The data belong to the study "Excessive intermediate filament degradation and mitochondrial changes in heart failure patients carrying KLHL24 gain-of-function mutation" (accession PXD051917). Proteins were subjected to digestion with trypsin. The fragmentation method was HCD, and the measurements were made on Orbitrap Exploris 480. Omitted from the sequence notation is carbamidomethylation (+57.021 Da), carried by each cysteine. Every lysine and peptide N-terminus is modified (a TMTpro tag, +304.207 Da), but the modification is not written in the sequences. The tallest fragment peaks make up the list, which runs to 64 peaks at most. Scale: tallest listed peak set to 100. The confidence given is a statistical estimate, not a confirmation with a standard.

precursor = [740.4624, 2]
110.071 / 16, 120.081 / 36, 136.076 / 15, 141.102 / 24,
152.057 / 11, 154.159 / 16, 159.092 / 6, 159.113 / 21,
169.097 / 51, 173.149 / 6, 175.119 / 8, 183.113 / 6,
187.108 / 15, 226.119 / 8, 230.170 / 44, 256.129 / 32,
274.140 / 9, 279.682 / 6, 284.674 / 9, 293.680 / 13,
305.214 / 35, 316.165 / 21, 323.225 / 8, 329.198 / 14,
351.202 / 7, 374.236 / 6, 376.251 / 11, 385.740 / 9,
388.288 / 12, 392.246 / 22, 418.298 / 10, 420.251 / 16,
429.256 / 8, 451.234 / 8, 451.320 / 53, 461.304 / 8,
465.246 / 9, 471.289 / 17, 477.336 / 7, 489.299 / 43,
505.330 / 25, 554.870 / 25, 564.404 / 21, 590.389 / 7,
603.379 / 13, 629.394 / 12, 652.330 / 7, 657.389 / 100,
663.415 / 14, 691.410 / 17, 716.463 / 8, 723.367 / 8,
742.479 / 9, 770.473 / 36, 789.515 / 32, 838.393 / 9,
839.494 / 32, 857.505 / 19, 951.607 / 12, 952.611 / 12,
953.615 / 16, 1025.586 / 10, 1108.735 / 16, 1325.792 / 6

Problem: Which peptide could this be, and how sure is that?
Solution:
1) VTWAPGLK, probability 0.90

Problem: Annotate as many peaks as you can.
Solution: {"159.092": "Imm-W", "305.214": "tag ion", "451.320": "y1", "477.336": "a2", "505.330": "b2", "564.404": "y2", "663.415": "a3", "691.410": "b3", "789.515": "y5"}

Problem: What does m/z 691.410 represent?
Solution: You are looking at b3 at m/z 691.410, which corresponds to the first 3 residues (VTW), charge 1+.